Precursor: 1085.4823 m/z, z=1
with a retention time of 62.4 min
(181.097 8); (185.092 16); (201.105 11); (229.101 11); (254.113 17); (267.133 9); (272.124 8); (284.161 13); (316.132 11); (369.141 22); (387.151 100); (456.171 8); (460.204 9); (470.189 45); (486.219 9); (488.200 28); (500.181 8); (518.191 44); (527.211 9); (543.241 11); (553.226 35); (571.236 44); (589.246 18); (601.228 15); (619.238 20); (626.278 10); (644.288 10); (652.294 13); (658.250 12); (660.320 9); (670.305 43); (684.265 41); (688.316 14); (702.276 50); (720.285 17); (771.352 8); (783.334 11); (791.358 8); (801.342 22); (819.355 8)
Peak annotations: 201.105 is a2, 229.101 is b2, 254.113 is internal PSS-H2O, 267.133 is y2, 272.124 is internal PSS, 316.132 is b3, 387.151 is internal PSSD, 488.200 is internal PSSDT, 500.181 is b5-H2O, 518.191 is b5, 589.246 is internal PSSDTT, 601.228 is b6-H2O, 619.238 is b6, 702.276 is b7-H2O, 720.285 is b7, 791.358 is a8, 801.342 is b8-H2O, 819.355 is b8
Putative peptide: MPSSDTTVTF [firm]
Mods: none | Elemental formula: C46H72N10O18S | Calculated mass: 1084.4747 Da | Matched intensity: 50% | Backbone bonds with an ion: 6 of 9 | Organism: Homo sapiens

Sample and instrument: organism=Homo sapiens. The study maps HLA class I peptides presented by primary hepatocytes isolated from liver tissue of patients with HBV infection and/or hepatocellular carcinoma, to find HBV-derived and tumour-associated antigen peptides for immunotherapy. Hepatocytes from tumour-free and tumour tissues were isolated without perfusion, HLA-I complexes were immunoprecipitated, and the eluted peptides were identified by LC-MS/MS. Recorded for this sample: extract: HLA-I bound peptides (immunoprecipitation). No enzymatic digestion preceded the measurement of these peptides. Acquired on Orbitrap Fusion Lumos with HCD.